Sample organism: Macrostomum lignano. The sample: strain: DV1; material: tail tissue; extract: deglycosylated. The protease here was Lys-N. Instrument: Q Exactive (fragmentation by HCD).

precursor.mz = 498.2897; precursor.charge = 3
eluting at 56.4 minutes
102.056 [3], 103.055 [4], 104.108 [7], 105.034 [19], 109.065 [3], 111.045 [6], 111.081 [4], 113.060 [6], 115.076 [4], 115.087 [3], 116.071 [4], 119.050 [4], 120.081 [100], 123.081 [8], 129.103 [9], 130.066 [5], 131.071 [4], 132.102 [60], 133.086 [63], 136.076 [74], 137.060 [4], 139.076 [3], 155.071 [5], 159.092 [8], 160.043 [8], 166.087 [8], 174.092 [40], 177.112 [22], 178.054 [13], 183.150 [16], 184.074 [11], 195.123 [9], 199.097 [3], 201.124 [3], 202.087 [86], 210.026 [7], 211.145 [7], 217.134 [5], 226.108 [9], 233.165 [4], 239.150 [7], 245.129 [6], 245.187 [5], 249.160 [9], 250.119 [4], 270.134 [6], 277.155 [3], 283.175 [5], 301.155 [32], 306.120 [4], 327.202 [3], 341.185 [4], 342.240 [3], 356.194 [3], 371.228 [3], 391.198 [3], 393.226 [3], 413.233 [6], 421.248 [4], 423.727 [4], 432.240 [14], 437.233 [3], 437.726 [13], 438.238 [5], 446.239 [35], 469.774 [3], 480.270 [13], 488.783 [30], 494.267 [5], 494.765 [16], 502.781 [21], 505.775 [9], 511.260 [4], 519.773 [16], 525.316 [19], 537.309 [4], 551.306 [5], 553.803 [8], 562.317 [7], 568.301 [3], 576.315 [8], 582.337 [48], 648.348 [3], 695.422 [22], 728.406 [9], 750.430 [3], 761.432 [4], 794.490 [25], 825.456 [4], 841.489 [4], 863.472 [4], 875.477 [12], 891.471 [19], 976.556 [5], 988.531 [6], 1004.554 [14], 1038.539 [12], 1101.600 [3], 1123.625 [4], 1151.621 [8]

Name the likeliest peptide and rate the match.
#1 KRTDLNYIFPLL (99%)

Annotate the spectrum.
120.081 imm F | 132.102 y1 | 136.076 imm Y | 245.187 y2 | 342.240 y3 | 356.194 b6-NH3 2+ | 391.198 int LNY | 437.233 b7-H2O 2+ | 437.726 b7-NH3 2+ | 446.239 b7 2+ | 494.267 b8-NH3 2+ | 502.781 b8 2+ | 576.315 b9 2+ | 728.406 b6 | 863.472 a7 | 891.471 b7 | 976.556 a8 | 1004.554 b8 | 1123.625 a9 | 1151.621 b9